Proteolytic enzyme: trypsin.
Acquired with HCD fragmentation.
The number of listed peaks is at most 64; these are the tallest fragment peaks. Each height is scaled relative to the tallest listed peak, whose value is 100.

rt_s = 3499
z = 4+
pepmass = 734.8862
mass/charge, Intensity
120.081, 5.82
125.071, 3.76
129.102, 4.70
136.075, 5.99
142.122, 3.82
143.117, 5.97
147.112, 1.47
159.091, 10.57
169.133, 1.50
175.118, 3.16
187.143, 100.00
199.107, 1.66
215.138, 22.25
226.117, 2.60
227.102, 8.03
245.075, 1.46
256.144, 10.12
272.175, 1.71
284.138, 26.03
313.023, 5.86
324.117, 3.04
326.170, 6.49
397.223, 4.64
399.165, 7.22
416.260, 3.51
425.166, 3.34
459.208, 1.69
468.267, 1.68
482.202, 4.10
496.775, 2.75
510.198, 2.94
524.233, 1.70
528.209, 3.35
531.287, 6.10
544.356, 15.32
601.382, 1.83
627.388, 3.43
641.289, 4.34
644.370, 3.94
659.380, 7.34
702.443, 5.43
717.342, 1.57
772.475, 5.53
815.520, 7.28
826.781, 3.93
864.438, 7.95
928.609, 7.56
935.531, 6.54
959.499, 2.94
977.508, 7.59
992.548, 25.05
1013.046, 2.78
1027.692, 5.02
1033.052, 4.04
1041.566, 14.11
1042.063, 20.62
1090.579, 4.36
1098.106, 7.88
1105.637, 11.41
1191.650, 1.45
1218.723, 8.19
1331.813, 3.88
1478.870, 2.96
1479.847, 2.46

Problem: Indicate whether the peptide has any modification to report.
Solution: No, nothing to report.

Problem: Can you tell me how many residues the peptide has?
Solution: Residues: 25.

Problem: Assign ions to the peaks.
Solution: [(120.081, "imm F"), (129.102, "y1-H2O"), (136.075, "imm Y"), (147.112, "y1"), (159.091, "imm W"), (187.143, "a2"), (215.138, "b2"), (245.075, "int(ED)"), (256.144, "int(PW-CO)"), (284.138, "int(PW)"), (326.170, "b3-H2O"), (397.223, "int(PWI)"), (399.165, "int(DPW)"), (459.208, "b4"), (468.267, "y7++"), (496.775, "y8++"), (528.209, "int(EDPW)"), (544.356, "y4"), (659.380, "y5"), (772.475, "y6"), (826.781, "y21+++"), (935.531, "y7"), (992.548, "y8"), (1013.046, "y17++"), (1033.052, "y18-NH3++"), (1041.566, "y18++"), (1042.063, "y18++ isotope"), (1098.106, "y19++"), (1105.637, "y9"), (1218.723, "y10"), (1331.813, "y11"), (1478.870, "y12")]

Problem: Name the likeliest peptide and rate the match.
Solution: TLEDPWIGSESDKFILLGYLDQLRK, 99%

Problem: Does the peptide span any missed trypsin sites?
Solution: No cut occurred after K13 and R24, so the count is 2.

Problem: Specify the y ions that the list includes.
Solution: y1, y4, y5, y6, y7, y8, y9, y10, y11, y12, y17, y18, y19 and y21.

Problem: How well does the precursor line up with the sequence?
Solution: The calculated value is m/z 734.8906, and the resulting error is -5.9 ppm.

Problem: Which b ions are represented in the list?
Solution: b2 and b4.